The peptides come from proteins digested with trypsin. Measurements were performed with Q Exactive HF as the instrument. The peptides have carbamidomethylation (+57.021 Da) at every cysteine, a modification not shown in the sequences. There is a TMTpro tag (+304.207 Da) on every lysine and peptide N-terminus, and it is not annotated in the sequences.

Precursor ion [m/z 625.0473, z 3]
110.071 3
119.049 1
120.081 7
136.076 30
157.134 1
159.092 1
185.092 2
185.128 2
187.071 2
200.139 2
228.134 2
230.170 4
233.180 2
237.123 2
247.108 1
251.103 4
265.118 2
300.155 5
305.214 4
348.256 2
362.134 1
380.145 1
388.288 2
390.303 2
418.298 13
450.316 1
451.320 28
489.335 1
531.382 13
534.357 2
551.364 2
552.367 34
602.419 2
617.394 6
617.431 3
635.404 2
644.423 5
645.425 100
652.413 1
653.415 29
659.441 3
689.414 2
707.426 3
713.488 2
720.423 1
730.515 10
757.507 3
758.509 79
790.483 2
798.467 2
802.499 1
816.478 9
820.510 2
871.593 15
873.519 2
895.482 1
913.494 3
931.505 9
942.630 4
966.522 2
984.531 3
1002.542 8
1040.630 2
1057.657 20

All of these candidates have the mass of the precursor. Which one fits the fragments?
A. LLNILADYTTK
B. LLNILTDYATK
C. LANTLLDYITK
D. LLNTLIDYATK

Answer: A

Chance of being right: 0.99
Annotation:
645.43 b3
758.51 b4
552.37 y2
136.08 immonium Y
653.42 y3
451.32 y1
1057.66 b7
871.59 b5
418.30 b1
531.38 b2
730.52 a4
931.51 y5
816.48 y4
1002.54 y6
300.16 int(LAD)
305.21 whole tag
942.63 b6
913.49 y5-H2O
984.53 y6-H2O
617.43 a3
228.13 int(LN)
390.30 a1
265.12 int(YT)
185.13 int(LA)
635.40 y3-H2O
798.47 y4-H2O
1040.63 b7-NH3
200.14 int(LN-CO)
237.12 int(YT-CO)
534.36 y2-H2O
187.07 int(AD)
157.13 int(LA-CO)
362.13 int(DYT-H2O)
247.11 int(YT-H2O)
380.15 int(DYT)